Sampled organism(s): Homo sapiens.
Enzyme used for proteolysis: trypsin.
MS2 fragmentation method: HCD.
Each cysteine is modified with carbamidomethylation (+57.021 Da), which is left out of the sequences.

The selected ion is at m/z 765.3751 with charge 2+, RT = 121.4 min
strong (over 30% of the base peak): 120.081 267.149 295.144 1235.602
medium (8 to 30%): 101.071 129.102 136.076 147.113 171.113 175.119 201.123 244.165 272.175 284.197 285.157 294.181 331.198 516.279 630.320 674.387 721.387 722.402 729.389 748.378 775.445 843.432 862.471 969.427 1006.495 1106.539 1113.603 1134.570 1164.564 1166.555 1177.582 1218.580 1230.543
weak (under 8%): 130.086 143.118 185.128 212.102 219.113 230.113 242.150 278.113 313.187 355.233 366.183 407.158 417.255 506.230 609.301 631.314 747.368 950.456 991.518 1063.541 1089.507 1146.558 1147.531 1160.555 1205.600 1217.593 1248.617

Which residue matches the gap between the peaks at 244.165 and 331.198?
Taking the difference yields 87.033, in agreement with serine (S), residue mass 87.032.

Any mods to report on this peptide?
No modification to report.

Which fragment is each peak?
y1 +K 147.113
y2 +P 244.165
y3 +S 331.198
y5 +GQ 516.279
y6 +N 630.320
y7 +V 729.389
y8 +N 843.432
y9 +Y 1006.495
y11 +GT 1164.564
y12 +A 1235.602
b2 +FF 295.144
b3 +A 366.183
y1-H2O 129.102
y1-NH3 130.086
y3-H2O 313.187
y11-H2O 1146.558
y11-NH3 1147.531
y12-H2O 1217.593
y12-NH3 1218.580
y12-H2O 2+ 609.301
a2 267.149
int(AGT-H2O) 212.102
int(FA) 219.113
int(AGT) 230.113
int(YN) 278.113
imm Q 101.071
imm F 120.081
imm Y 136.076

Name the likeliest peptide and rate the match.
FFAGTYNVNGQSPK (firm)

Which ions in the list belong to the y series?
y1, y2, y3, y5, y6, y7, y8, y9, y11 and y12.

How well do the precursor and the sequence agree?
+3.0 ppm, based on a calculated m/z of 765.3728.

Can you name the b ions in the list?
b2 and b3.